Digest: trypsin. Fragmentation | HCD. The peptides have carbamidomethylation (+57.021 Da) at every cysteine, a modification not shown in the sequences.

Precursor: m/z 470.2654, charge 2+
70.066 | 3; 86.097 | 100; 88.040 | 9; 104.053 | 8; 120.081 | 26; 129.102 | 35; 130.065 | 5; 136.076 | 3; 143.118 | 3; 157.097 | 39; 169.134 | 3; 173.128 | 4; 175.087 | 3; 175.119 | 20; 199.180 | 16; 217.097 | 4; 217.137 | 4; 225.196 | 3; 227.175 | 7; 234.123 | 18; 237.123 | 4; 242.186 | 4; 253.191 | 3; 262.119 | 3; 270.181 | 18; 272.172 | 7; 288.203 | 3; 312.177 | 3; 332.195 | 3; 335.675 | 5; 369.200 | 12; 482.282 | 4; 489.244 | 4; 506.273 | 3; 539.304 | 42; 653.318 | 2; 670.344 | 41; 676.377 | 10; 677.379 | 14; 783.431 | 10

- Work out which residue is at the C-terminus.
  R = arginine.

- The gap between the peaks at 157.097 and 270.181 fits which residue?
  Taking the difference yields 113.084, in agreement with leucine or isoleucine (L/I), residue mass 113.084.

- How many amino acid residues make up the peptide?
  The peptide has 8 residues.

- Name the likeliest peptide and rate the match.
  (carb)-LIMGIGHR (0.99)

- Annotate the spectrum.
  Imm-L/I 86.097, Imm-M 104.053, a1 129.102, b1 157.097, y1 175.119, a2 242.186, b2 270.181, y2 312.177, y6++ 335.675, y3 369.200, y4 482.282, y5 539.304, y6-NH3 653.318, y6 670.344, y7 783.431

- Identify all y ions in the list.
  y1, y2, y3, y4, y5, y6 and y7.

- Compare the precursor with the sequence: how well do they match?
  The theoretical value, m/z 470.2633, yields a relative error of +4.5 ppm.

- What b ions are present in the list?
  b1 and b2.

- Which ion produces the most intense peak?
  m/z 86.097 is labelled Imm-L/I, which refers to the immonium ion of leucine or isoleucine.